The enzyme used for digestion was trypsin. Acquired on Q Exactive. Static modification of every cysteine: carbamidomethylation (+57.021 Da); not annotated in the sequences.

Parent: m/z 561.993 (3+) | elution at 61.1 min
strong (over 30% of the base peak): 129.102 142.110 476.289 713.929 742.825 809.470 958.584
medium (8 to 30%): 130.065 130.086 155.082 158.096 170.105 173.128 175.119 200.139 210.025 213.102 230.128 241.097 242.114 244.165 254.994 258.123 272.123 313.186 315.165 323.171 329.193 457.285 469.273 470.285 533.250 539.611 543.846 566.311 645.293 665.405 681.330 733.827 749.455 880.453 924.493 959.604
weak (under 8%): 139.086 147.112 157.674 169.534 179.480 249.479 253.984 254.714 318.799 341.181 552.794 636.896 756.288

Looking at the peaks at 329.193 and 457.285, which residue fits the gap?
The interval measures 128.092 and matches lysine (K), residue mass 128.095.

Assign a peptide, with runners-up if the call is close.
WAPGSVKPIYKKGPR
Posterior probability: 99%
Close rivals: none

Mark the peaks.
ion	m/z
y(13)(3+)	476.289
y(13)(2+)	713.929
y(8)	958.584
y(12)(2+)	665.405
a(2)	230.128
y(3)	329.193
internal-PGSVK	469.273
y(14)(2+)	749.455
b(2)	258.123
y(1)	175.119
y(9)(2+)	543.846
internal-PGS	242.114
y(4)	457.285
internal-PGSV	341.181
y(11)(2+)	636.896